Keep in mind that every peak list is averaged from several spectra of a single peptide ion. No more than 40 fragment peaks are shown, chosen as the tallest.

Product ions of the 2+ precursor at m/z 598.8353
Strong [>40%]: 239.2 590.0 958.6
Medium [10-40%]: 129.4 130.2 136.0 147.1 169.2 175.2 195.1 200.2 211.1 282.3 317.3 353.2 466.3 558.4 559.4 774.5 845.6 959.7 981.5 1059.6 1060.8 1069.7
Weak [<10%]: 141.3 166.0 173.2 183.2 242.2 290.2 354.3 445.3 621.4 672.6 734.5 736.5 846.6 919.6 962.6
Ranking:
- HTIASELQGLK (prob. 0.99)
Mods: none; Formula: C52H89N15O17; Explained intensity: 59%; Bonds covered: 8 of 10
Fragment annotation: y1 +K (147.1); y3 +GL (317.3); y4 +Q (445.3); y5 +L (558.4); y7 +SE (774.5); y8 +A (845.6); y9 +I (958.6); y10 +T (1059.6); b2 +HT (239.2); y2-H2O (242.2); b6-H2O (621.4); b7-H2O (734.5); b9-H2O (919.6); a2 (211.1); prec-H2O++ (590.0); y8 M+1 (846.6); y9 M+1 (959.7); y10 M+1 (1060.8)

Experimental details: The sample was taken from Zea mays. Fragment ions were generated by HCD. Fragment tolerance: 0.5 m/z.